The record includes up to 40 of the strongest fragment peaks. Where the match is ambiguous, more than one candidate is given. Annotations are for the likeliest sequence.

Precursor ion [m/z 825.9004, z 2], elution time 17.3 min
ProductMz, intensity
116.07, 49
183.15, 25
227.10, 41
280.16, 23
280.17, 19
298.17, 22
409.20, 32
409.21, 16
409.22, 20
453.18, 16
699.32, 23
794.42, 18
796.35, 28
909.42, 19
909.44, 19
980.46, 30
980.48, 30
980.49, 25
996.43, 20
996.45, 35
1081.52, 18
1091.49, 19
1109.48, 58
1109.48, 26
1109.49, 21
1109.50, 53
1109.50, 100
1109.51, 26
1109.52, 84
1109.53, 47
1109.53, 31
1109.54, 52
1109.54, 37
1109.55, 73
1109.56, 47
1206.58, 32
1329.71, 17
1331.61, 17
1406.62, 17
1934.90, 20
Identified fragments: 116.07 [y(1)], 794.42 [b(8)], 909.44 [b(9)], 980.46 [b(10)], 1109.51 [b(11)], 1206.58 [b(12)], 227.10 [y(2)-18], 1091.49 [b(11)-18], 183.15 [a(2)], 1081.52 [a(11)]
Proposed sequence: IPPAGQTEDAEPISEP [0.90]
Calculated monoisotopic mass: 1649.7784 Da | Precursor mass error: +4.7 ppm | Share of listed intensity explained: 21% | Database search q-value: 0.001 | From protein: Hypoxia up-regulated protein 1 (HYOU1, Q9Y4L1) | Observed mass: 1649.786 Da

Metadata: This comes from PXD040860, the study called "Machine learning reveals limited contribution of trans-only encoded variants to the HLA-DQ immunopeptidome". The sample analysed here came from Homo sapiens. Sample conditions: run type: fraction series; strain: IHW09031; material: HLA-homozygous B lymphoblastoid cells; medium: RPMI with 15% fetal bovine serum and sodium pyruvate; extract: HLA-DQ-bound peptides (SPVL3 antibody affinity eluate); fraction: RP-HPLC fraction 18. These peptides were analyzed without prior protease digestion. Instrument for these spectra: TripleTOF 5600.